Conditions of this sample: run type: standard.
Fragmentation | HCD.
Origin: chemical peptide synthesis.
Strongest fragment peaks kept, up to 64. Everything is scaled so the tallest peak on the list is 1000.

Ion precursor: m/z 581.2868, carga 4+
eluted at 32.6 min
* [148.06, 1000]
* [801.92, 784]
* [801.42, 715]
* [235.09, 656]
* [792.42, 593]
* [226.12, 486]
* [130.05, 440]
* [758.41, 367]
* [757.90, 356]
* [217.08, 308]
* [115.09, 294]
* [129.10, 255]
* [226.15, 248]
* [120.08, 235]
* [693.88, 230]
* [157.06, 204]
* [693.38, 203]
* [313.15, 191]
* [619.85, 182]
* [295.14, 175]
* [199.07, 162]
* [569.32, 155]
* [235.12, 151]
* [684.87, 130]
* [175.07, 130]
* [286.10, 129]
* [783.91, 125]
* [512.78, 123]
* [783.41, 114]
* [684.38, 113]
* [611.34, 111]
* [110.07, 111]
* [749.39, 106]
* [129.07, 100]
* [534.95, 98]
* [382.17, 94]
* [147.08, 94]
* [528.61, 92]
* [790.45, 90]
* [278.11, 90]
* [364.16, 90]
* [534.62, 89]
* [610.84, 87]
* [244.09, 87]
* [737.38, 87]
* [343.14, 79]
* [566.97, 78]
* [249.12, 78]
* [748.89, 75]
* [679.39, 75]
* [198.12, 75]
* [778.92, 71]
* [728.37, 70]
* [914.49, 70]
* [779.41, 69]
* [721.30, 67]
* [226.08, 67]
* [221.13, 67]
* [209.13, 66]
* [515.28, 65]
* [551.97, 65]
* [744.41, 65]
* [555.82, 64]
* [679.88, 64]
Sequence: KPTTSKFPHLTFESPQSSSSE
Match probability: 99%
PTMs: none
Theoretical neutral mass: 2321.1176 Da
Explained intensity: 79%
Stretches of unproven order: K1-P2, T3-S5, K6-F7, P8-H9, Q16-S19
Assignments: imm H (110.07), imm F (120.08), y1-H2O (130.05), SS-CO internal (147.08), y1 (148.06), SS-H2O internal (157.06), SS internal (175.07), PQ-CO internal (198.12), b2-NH3 (209.13), y2-H2O (217.08), TF-CO internal (221.13), PQ internal (226.12), b2 (226.15), y2 (235.09), PH internal (235.12), TF internal (249.12), SPQ-H2O internal (295.14), SPQ internal (313.15), b9++ (512.78), b5 (515.28), b14+++ (534.62), b14+++ 13C (534.95), b15+++ (566.97), b10++ (569.32), b11-H2O++ (610.84), b11-NH3++ (611.34), b11++ (619.85), b12-H2O++ (684.38), b12-NH3++ (684.87), b12++ (693.38), b12++ 13C (693.88), y7 (721.30), b13-H2O++ (748.89), b13-NH3++ (749.39), b13++ (757.90), b13++ 13C (758.41), b7 (790.45), b14-H2O++ (792.42), b14++ (801.42), b14++ 13C (801.92)